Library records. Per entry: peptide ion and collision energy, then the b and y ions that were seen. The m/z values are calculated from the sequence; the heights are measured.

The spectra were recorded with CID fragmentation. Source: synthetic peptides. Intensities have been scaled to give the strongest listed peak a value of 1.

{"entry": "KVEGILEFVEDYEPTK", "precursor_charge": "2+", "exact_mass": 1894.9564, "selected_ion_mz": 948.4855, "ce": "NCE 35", "m_z": [345.2133,357.2133,414.2347,474.2558,527.3188,564.2664,628.7877,637.3192,640.4028,685.3297,711.8612,741.8718,752.3461,769.4454,770.3825,776.3825,824.9089,834.9038,875.4327,881.3887,884.4380,916.5139,980.4571,1015.5823,1127.5255,1144.6249,1256.5681,1259.6519,1369.6522,1422.7151,1482.7362,1539.7577,1551.7577,1668.8003,1749.8582,1767.8688], "relInt": [0.390,0.080,0.010,0.060,0.230,0.010,0.010,0.620,0.220,0.020,0.020,0.060,0.390,0.340,0.110,0.020,0.020,0.050,0.020,0.480,0.150,0.520,0.390,0.290,0.860,0.230,0.710,0.670,1.000,0.170,0.080,0.440,0.710,0.290,0.030,0.110], "assignment": ["y(3)","b(3)","b(4)","y(4)","b(5)","y(9)²⁺","y(10)²⁺","y(5)","b(6)","y(11)²⁺","b(12)²⁺","y(12)²⁺","y(6)","b(7)","y(13)²⁺","b(13)²⁺","b(14)²⁺","y(14)²⁺","b(15)²⁺","y(7)","y(15)²⁺","b(8)","y(8)","b(9)","y(9)","b(10)","y(10)","b(11)","y(11)","b(12)","y(12)","y(13)","b(13)","y(14)","b(15)","y(15)"]}

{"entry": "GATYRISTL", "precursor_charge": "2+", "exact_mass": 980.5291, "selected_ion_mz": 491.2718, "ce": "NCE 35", "m_z": [230.1135,233.1496,320.1816,375.2007,376.7187,393.1768,425.7245,427.2425,433.2657,462.7611,549.2780,589.3668,662.3621,749.3940,752.4301,850.4418,853.4778], "relInt": [0.090,0.500,0.130,0.090,0.010,0.040,0.260,1.000,0.190,0.040,0.330,0.190,0.370,0.780,0.210,0.390,0.170], "assignment": ["b(3)","y(2)","y(3)","b(7)²⁺","y(6)²⁺","b(4)","b(8)²⁺","y(7)²⁺","y(4)","y(8)²⁺","b(5)","y(5)","b(6)","b(7)","y(6)","b(8)","y(7)"]}

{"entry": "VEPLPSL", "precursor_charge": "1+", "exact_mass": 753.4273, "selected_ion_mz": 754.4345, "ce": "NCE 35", "m_z": [229.1183,316.1867,326.1711,439.2551,526.3235,536.3079,623.3399], "relInt": [0.010,0.520,0.030,0.180,1.000,0.050,0.090], "assignment": ["b(2)","y(3)","b(3)","b(4)","y(5)","b(5)","b(6)"]}

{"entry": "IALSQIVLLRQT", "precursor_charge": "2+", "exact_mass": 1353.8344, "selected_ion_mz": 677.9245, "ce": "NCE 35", "m_z": [248.1241,298.2125,385.2445,404.2252,513.3031,517.3093,554.3661,585.8639,618.3953,621.3824,626.3872,630.3933,725.4556,729.4617,838.5397,842.5458,951.6237,970.6044,1057.6365,1107.7249,1170.7205], "relInt": [0.140,0.030,0.020,1.000,0.100,0.480,0.390,0.060,1.000,0.010,0.200,0.430,0.290,0.400,0.480,0.170,0.730,0.070,0.100,0.870,0.040], "assignment": ["y(2)","b(3)","b(4)","y(3)","b(5)","y(4)","b(10)²⁺","y(10)²⁺","b(11)²⁺","y(11)²⁺","b(6)","y(5)","b(7)","y(6)","b(8)","y(7)","b(9)","y(8)","y(9)","b(10)","y(10)"]}

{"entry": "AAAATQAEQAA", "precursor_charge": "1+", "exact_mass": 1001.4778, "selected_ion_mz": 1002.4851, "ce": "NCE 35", "m_z": [514.2620,585.2991,617.2889,714.3417,718.3366,789.3737,842.4003,860.4108,913.4374], "relInt": [0.030,0.070,0.020,0.120,0.030,0.030,0.360,0.050,1.000], "assignment": ["b(6)","b(7)","y(6)","b(8)","y(7)","y(8)","b(9)","y(9)","b(10)"]}

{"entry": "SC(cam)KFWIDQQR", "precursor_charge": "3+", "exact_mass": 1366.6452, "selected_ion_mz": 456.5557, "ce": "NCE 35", "m_z": [175.1190,248.0699,273.6352,303.1775,330.1772,355.1600,376.1649,411.7020,423.2169,431.2361,469.2155,496.7511,523.2333,533.2448,546.2631,560.7985,597.2740,640.8138,659.3471,709.3126,822.3967], "relInt": [0.020,0.090,0.100,0.080,0.120,0.220,0.030,0.270,0.030,0.240,0.130,0.040,0.030,0.020,1.000,0.570,0.010,0.130,0.150,0.240,0.060], "assignment": ["y(1)","b(2)","y(4)²⁺","y(2)","y(5)²⁺","b(5)²⁺","b(3)","b(6)²⁺","y(6)²⁺","y(3)","b(7)²⁺","y(7)²⁺","b(4)","b(8)²⁺","y(4)","y(8)²⁺","b(9)²⁺","y(9)²⁺","y(5)","b(5)","b(6)"]}

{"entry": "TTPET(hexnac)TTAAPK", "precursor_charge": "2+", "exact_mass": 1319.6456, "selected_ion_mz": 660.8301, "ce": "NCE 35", "m_z": [203.1026,315.2027,559.7824,1118.5576], "relInt": [0.010,0.010,1.000,0.770], "assignment": ["b(2)","y(3)","y(9)²⁺","y(9)"]}

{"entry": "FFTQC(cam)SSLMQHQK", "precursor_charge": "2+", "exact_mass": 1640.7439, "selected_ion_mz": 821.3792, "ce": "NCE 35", "m_z": [275.1714,295.1441,396.1918,412.2303,524.2504,540.2889,559.7577,623.7870,671.3293,674.3109,684.2810,748.3265,771.3130,784.4134,858.3451,871.4454,958.4775,971.4291,1102.4696,1118.5082,1230.5282,1246.5667,1347.6144,1367.5872,1495.6456], "relInt": [0.060,0.080,0.070,0.200,0.060,0.160,0.050,0.090,0.470,1.000,0.110,0.230,0.040,0.200,0.020,0.310,0.580,0.070,0.100,0.670,0.140,0.100,0.200,0.290,0.100], "assignment": ["y(2)","b(2)","b(3)","y(3)","b(4)","y(4)","y(9)²⁺","y(10)²⁺","y(5)","y(11)²⁺","b(5)","b(12)²⁺","b(6)","y(6)","b(7)","y(7)","y(8)","b(8)","b(9)","y(9)","b(10)","y(10)","y(11)","b(11)","b(12)"]}